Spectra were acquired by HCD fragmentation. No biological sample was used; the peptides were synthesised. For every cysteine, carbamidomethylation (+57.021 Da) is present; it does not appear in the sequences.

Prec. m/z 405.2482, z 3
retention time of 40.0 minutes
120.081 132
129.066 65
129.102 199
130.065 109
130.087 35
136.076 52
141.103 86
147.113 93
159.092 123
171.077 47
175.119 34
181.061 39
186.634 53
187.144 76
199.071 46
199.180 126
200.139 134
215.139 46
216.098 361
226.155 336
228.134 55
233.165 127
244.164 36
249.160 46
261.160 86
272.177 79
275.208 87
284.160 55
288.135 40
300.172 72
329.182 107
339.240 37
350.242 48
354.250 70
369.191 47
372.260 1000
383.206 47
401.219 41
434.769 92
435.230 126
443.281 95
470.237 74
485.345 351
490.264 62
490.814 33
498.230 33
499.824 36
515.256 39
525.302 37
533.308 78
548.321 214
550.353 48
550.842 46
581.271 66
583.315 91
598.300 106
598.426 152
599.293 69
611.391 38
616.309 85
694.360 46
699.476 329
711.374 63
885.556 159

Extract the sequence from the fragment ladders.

Neutral mass 1212.723 Da (precursor m/z 405.2482, 3+).

y ladder, read from the C-terminal end, beginning with water plus a proton (19.018):
y1 147.113: +128.095 = K
y2 275.208: +128.095 = K
y3 372.260: +97.052 = P
y4 485.345: +113.085 = L/I
y5 598.426: +113.081 = L/I
y6 699.476: +101.050 = T
y7 885.556: +186.080 = W
Whole peptide (MH+) minus the last y ion: 328.17 = a gap of unknown composition

b ladder from the N-terminus, baseline proton = 1.007:
b2 216.098: +215.091 = a gap, perhaps N + T, or Q + S
b3 329.182: +113.084 = L/I
b4 515.256: +186.074 = W
b5 616.309: +101.053 = T

So far the sequence reads <gap 215.091>LWTLLPKK, with masses in place of the unread parts. Read L as L or I.

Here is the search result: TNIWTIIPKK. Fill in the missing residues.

TN accounts for the 215.091 gap (calc. 215.091).
The whole peptide comes to 1212.723 Da, against 1212.723 measured.

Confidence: almost certain
What each peak is:
mz,ion
372.26,y3
216.10,b2
485.35,y4
226.16,int PK
699.48,y6
129.10,y1-H2O
885.56,y7
598.43,y5
200.14,int NI-CO
159.09,immonium W
329.18,b3
598.30,b5-H2O
443.28,y7²⁺
147.11,y1
434.77,y7-NH3²⁺
275.21,y2
616.31,b5
272.18,int IW-CO
187.14,int TI-CO
300.17,int IW
354.25,y3-H2O
228.13,int NI
186.63,y3²⁺
350.24,y6²⁺
383.21,int IWT-H2O
199.07,b2-NH3
215.14,int TI
401.22,int IWT
288.14,int WT
515.26,b4
339.24,int IPK
499.82,y8²⁺
130.09,y1-NH3
498.23,b4-NH3
490.81,y8-H2O²⁺